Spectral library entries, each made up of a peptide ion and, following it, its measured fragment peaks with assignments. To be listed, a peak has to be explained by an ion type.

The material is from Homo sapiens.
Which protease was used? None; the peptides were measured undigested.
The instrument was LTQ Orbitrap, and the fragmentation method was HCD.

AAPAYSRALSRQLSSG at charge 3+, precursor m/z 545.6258
115.086 15 a2
136.075 9 immonium Y
141.102 17 internal AP-CO
143.081 9 b2
163.071 6 y2
169.097 11 internal AP
175.071 2 internal SS
240.133 1 b3
250.103 2 y3
498.266 38 y14+++
581.319 7 y11++
647.349 1 y6
653.844 3 y12-H2O++
662.851 62 y12++
689.363 3 y13-H2O++
689.864 4 y13-H2O++ 13C
698.369 100 y13++
734.376 3 y7
737.891 3 y14-H2O++
738.387 5 y14-NH3++
746.896 69 y14++
782.412 2 y15++
847.463 2 y8
918.503 3 y9
Match probability: 99%

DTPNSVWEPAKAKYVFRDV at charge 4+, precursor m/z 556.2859
120.080 28 immonium F
136.075 27 immonium Y
159.091 32 immonium W
159.112 9 internal SV-CO
184.107 9 internal PN-CO
187.107 7 internal SV
189.086 55 a2
200.139 11 internal AK
212.102 38 internal PN
217.081 21 b2
281.123 9 internal PNS-H2O
297.191 12 internal PAK
299.134 18 internal PNS
316.128 8 internal WE
368.227 7 internal PAKA
398.202 15 internal PNSV
431.913 17 y11+++
496.323 7 internal PAKAK
502.265 7 y17++++
502.517 9 y17++++ 13C
536.282 24 y4
563.322 9 y9++
584.278 6 internal PNSVW
598.840 13 y10++
635.350 18 y5
647.367 100 y11++
669.353 9 y17+++
702.883 21 y12-H2O++
711.888 15 y12++
713.323 6 internal PNSVWE
798.412 31 y6
804.929 54 y13++
854.466 9 y14++
897.978 18 y15++
926.507 17 y7
954.999 14 y16++
997.543 28 y8
1293.728 16 y11
Match probability: 99%

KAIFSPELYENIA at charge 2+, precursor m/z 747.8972
120.080 80 immonium F
136.075 100 immonium Y
157.097 10 internal SP-CO
183.112 8 b2-NH3
185.091 13 internal SP
199.107 7 internal PE-CO
200.138 18 b2
203.138 10 y2
226.081 10 internal EN-H2O
227.102 14 internal PE
228.134 10 internal NI
244.092 9 internal EN
249.159 7 internal LY-CO
265.117 7 internal YE-CO
277.154 5 internal LY
293.112 11 internal YE
313.222 9 b3
340.184 11 internal PEL
407.154 10 internal YEN
460.292 10 b4
529.315 5 b5-H2O
547.323 14 b5
632.290 5 internal PELYE
773.419 24 b7
868.484 8 b8-H2O
886.500 49 b8
1049.563 23 b9
1178.607 18 b10
1275.618 7 b11-NH3
1292.649 31 b11
Match probability: 99%